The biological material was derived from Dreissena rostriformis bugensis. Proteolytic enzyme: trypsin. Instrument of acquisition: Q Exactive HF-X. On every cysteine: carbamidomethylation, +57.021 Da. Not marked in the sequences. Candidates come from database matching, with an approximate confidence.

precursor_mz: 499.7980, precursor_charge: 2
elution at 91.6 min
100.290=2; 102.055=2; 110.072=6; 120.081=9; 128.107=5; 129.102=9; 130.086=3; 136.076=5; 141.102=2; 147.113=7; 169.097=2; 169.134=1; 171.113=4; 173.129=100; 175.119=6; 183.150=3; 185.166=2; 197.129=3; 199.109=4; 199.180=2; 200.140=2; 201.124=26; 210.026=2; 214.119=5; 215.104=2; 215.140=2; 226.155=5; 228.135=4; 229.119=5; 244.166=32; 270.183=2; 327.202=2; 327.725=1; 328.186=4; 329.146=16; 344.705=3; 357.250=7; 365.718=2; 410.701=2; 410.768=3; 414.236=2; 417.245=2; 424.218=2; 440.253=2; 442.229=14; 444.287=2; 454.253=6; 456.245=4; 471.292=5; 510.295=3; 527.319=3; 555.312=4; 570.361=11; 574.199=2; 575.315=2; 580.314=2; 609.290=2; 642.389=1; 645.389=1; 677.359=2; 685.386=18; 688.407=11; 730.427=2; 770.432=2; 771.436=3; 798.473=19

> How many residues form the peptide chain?
Its length is 9 residues.

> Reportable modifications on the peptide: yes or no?
No reportable modification.

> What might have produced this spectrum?
SIIDVNLPK (confident)

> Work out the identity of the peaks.
  129.102 y1-H2O
  130.086 y1-NH3
  147.113 y1
  173.129 a2
  200.140 internal NL-CO
  201.124 b2
  214.119 internal VN
  215.104 internal DV
  226.155 y2-H2O
  228.135 internal NL
  229.119 internal ID
  244.166 y2
  327.202 internal VNL
  328.186 internal IDV
  329.146 internal DVN
  357.250 y3
  442.229 internal IDVN
  471.292 y4
  510.295 b5-H2O
  570.361 y5
  685.386 y6
  798.473 y7

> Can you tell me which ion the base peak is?
You are looking at a2 at m/z 173.129, which corresponds to the first 2 residues (SI), charge 1+, minus CO.

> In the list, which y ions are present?
y1, y2, y3, y4, y5, y6 and y7.

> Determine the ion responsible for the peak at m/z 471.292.
Assignment for m/z 471.292: y4, i.e. the last 4 residues (NLPK), charge 1+.

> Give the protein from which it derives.
Dynein heavy chain (DPMN_121400, A0A9D4GQ10, Dreissena polymorpha), residues 682 to 690; it is shared, with other genes numbering 2.